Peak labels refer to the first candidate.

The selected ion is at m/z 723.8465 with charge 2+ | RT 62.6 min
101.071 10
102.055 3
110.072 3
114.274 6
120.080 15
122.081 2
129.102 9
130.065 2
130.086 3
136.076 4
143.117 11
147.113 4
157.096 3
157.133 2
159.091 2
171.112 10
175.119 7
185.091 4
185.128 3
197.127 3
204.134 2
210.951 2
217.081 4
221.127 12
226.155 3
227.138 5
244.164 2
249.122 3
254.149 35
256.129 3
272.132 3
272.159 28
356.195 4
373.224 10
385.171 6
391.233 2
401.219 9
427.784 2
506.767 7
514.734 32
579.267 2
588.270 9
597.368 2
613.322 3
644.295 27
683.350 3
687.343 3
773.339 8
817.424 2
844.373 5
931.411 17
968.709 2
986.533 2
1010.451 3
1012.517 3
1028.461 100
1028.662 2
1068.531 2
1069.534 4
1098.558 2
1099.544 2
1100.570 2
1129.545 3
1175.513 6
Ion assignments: 175.119 (y1 +R), 644.295 (y5), 773.339 (y6 +E), 844.373 (y7 +A), 931.411 (y8 +S), 1028.461 (y9 +P), 514.734 (y9++), 1175.513 (y10 +F), 588.270 (y10++), 171.112 (b2 +GL), 272.159 (b3 +T), 1010.451 (y9-H2O), 579.267 (y10-H2O++), 254.149 (b3-H2O), 401.219 (b4-H2O), 143.117 (a2), 244.164 (a3), 157.096 (int. PS-CO), 185.091 (int. PS), 221.127 (int. TF-CO), 249.122 (int. TF), 256.129 (int. PSA), 385.171 (int. PSAE), 102.055 (E immonium), 120.080 (F immonium)
First choice: GLTFPSAEPENER
Assignment confidence: very strong
Modifications: none
Molecular formula: C62H95N17O23
Calculated monoisotopic mass: 1445.6787 Da
Matched intensity: 73%
Precursor neutral mass: 1445.678 Da

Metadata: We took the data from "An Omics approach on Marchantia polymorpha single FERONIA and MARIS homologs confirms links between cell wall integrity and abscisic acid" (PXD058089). The sample originates from Marchantia polymorpha. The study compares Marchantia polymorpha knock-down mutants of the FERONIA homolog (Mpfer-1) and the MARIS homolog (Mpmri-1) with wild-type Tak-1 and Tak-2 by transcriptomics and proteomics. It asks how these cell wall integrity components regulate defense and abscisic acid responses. The sample: run type: fraction series; material: thallus with rhizoids; pooled conditions: Tak-1, Tak-2, Mpfer-1, Mpmri-1; extract: strong cation exchange fractionation; fraction: SCX fraction 6. The protein sample was treated with trypsin for digestion. Instrument used: Q Exactive Plus. Fragmentation used: HCD.